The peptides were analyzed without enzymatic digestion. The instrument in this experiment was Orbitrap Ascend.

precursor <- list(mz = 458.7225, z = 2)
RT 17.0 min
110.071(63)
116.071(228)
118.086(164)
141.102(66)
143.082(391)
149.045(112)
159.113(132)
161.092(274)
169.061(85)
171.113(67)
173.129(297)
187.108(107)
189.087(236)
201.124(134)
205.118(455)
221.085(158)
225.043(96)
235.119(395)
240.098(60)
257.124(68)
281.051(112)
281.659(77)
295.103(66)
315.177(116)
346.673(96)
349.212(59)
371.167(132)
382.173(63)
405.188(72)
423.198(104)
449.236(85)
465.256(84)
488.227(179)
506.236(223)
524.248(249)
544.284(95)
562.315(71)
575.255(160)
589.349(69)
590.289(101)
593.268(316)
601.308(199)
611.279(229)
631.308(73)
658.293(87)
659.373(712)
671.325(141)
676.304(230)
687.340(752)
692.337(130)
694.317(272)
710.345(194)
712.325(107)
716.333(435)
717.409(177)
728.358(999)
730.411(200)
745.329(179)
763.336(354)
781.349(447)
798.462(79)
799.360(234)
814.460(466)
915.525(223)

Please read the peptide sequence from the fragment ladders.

The precursor at m/z 458.7225, charge 2+, has a neutral mass of 915.430 Da.

For the y series, read from the C-terminus and start from water plus a proton (19.018):
y1 118.086: +99.068 = V
y2 205.118: +87.032 = S
y(n) 631.308: +426.190 = unidentified residues
y(n) 728.358: +97.050 = P
What is left from the last y ion to MH+: 188.08 = a gap, perhaps G + M, or S + T

Stepping through the b ions from the N-terminus, beginning from a proton (1.007):
b2 189.087: +188.080 = a gap, perhaps G + M, or S + T
b4 423.198: +234.111 = a gap, perhaps A + Y, or F + S, or H + P
b5 524.248: +101.050 = T
b6 611.279: +87.031 = S
b7 712.325: +101.046 = T
b8 799.360: +87.035 = S
The last b ion falls 99.07 short of MH+ minus water, which corresponds to V

Between the cleavages of b 423.198 and y 631.308, by the precursor mass: 137.06 = H

What the steps support is [gap 188.080]PHTSTSV; they leave the rest open.

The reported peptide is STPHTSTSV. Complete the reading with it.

The gap of 188.080 is ST, calculated 188.080.
Calculated mass 915.430 Da; observed 915.430 Da.

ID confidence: high
Peaks accounted for:
110.071  imm(H)
118.086  y1
161.092  a2
187.108  y2-H2O
189.087  b2
205.118  y2
405.188  b4-H2O
423.198  b4
506.236  b5-H2O
524.248  b5
593.268  b6-H2O
611.279  b6
631.308  y6
694.317  b7-H2O
710.345  y7-H2O
712.325  b7
728.358  y7
781.349  b8-H2O
799.360  b8